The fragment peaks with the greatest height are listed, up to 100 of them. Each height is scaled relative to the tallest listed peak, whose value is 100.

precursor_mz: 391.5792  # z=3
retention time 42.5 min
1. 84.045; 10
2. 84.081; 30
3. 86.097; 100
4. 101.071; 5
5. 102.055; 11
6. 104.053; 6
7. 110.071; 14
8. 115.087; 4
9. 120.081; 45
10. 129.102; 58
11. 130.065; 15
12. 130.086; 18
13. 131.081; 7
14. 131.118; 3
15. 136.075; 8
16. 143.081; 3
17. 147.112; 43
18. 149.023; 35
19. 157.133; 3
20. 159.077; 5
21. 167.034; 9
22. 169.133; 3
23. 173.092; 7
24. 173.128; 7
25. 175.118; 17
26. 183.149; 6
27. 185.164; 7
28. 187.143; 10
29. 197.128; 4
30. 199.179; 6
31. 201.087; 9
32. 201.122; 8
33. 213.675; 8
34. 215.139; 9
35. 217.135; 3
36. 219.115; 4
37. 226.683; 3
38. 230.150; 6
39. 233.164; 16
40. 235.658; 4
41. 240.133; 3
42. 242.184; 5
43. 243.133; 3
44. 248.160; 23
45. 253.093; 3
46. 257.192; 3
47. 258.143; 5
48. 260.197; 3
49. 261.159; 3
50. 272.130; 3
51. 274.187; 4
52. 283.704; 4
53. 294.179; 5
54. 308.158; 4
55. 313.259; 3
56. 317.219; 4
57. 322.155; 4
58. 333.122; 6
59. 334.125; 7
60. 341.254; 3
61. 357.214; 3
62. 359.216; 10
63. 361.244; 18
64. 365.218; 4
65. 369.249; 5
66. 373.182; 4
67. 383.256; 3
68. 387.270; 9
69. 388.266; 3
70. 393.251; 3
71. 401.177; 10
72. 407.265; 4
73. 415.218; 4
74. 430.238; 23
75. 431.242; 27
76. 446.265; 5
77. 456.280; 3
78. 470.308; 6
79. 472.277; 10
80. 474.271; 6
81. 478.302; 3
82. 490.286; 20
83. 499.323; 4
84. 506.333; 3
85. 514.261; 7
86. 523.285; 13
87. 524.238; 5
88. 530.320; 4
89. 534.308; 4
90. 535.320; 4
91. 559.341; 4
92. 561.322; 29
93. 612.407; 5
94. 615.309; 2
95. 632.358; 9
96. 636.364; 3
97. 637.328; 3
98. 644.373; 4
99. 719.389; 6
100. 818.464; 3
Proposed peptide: IKLVSAAELTK
How sure: 0.99
Mods: none | Elemental formula: C53H97N13O16 | Calculated monoisotopic mass: 1171.7176 Da | Precursor error: -1.6 ppm | Intensity explained: 44% | Backbone bonds with an ion: 10 of 10 | From protein: Dolichyl-diphosphooligosaccharide--protein glycosyltransferase subunit 1 (100116460, A0A7M7J4Z7) | Position in protein: 90-100 | Measured neutral mass: 1171.716 Da | Residues whose order the peaks leave open: none
Interpreted peaks: y1 (147.112), y2 (248.160), y3 (361.244), y4 (490.286), y5 (561.322), y6 (632.358), y7 (719.389), y8 (818.464), y10^2 (530.320), b2 (242.184), b6 (612.407), y1-H2O (129.102), y1-NH3 (130.086), y2-H2O (230.150), y4-H2O (472.277), b3-H2O^2 (169.133), int(VSA-H2O) (240.133), int(VSA) (258.143), int(KLV) (341.254), int(AELT) (415.218), imm(E-H2O) (84.045), imm(K-NH3) (84.081), imm(L/I) (86.097), imm(E) (102.055)

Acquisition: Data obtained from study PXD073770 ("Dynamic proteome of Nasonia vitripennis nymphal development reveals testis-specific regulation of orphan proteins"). Sample origin: Nasonia vitripennis. Proteins were subjected to digestion with trypsin. Data acquired on Q Exactive HF.